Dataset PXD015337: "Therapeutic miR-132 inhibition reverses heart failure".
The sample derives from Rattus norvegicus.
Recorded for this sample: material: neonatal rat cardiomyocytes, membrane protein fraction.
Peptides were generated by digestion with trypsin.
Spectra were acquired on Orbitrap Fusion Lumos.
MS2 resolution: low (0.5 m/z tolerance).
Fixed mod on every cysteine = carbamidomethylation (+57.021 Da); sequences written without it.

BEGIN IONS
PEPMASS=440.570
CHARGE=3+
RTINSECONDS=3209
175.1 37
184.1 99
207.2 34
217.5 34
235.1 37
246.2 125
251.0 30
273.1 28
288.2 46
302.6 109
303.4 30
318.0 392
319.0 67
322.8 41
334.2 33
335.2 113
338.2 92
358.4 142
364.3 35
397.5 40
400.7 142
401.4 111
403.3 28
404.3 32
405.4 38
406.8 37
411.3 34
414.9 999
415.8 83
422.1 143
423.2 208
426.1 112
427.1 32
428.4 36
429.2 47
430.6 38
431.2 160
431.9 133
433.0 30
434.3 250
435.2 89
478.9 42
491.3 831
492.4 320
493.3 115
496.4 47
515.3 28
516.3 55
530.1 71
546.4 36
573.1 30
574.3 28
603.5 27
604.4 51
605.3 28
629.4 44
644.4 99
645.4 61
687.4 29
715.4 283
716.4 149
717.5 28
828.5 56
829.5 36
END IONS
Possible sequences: {"KSWIEALGVCR isolated at M+1": 0.90, "[Acetyl]-MSSPLASLSKTR": 0.05}
The evidence is split between these peptides.
Mods: only the fixed ones; Theoretical neutral mass: 1317.6863 Da; Matched intensity: 56%; Neutral mass: 1318.688 Da (M+1 peak); Residues the ladder does not order: K1-I4
Marked peaks (best match): 175.1: y1 +R; 335.2: y2 +C; 434.3: y3 +V; 491.3: y4 +G; 246.2: y4++; 604.4: y5 +L; 302.6: y5++; 338.2: y6++ +A; 515.3: b4; 644.4: b5 +E; 322.8: b5++; 715.4: b6 +A; 358.4: b6++; 828.5: b7 +L; 414.9: b7++; 435.2: y3 M+1; 492.4: y4 M+1; 716.4: b6 M+1; 829.5: b7 M+1